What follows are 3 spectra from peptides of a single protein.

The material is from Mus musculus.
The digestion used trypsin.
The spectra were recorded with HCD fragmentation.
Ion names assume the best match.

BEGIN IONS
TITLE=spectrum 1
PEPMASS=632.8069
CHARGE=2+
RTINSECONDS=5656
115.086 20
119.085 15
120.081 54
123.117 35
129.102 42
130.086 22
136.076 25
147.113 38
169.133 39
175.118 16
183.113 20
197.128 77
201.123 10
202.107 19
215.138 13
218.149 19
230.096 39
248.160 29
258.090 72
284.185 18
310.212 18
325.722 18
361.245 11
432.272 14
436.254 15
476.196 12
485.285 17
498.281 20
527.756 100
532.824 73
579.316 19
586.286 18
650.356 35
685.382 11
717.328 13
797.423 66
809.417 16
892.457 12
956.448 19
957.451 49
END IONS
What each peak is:
  147.113 y1
  248.160 y2
  361.245 y3
  579.316 y5
  650.356 y6
  797.423 y7
  957.451 y8
  527.756 y9 2+
  129.102 y1-H2O
  130.086 y1-NH3
  183.113 a2
  476.196 internal PC[+57.0215]FA
  120.081 Imm-F
Top candidate: [-17.0265]-QVPC[+57.0215]FASMLTK (0.99)

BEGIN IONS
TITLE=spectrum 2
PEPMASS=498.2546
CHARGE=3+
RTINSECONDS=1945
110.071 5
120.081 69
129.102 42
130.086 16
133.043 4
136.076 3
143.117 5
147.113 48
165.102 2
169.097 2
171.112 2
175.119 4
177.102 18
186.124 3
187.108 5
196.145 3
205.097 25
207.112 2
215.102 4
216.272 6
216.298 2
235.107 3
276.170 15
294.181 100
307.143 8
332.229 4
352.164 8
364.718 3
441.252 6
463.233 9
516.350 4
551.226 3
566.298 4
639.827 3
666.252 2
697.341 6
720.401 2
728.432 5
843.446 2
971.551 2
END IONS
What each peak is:
  147.113 y1
  332.229 y3
  516.350 y5
  728.432 y7
  364.718 y7 2+
  971.551 y9
  566.298 y10 2+
  639.827 y11 2+
  697.341 y12 2+
  215.102 b2
  129.102 y1-H2O
  130.086 y1-NH3
  187.108 a2
  551.226 internal DFC[+57.0215]K
  120.081 Imm-F
  133.043 Imm-C(cam)
Top candidate: VDFC[+57.0215]KDPDAIGKK (0.99)

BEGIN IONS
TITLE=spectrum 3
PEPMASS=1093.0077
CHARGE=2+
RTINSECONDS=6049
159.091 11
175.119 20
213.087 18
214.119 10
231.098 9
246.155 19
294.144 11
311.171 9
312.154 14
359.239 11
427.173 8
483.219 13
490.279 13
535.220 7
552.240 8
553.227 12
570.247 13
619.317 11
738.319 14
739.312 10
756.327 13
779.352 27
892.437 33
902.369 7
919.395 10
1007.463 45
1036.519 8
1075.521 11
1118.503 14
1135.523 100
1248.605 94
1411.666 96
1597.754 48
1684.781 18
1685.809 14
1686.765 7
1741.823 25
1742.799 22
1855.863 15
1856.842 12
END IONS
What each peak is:
  175.119 y1
  246.155 y2
  359.239 y3
  490.279 y4
  619.317 y5
  779.352 y6
  892.437 y7
  1007.463 y8
  1135.523 y9
  1248.605 y10
  1411.666 y11
  1597.754 y12
  1684.781 y13
  1855.863 y15
  231.098 b2
  1118.503 y9-NH3
  213.087 b2-H2O
  312.154 b3-H2O
  483.219 b5-H2O
  570.247 b6-H2O
  756.327 b7-H2O
  919.395 b8-H2O
  214.119 internal VN
  159.091 Imm-W
Top candidate: ETVNGSWYIQDLC[+57.0215]EMLAR (0.99)

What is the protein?
Caspase-6 (Casp6, O08738).

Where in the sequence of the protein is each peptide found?
ETVNGSWYIQDLCEMLAR (203-220), VDFCKDPDAIGKK (243-255), QVPCFASMLTK (256-266).

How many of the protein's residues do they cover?
42 of 276 residues; coverage 15%.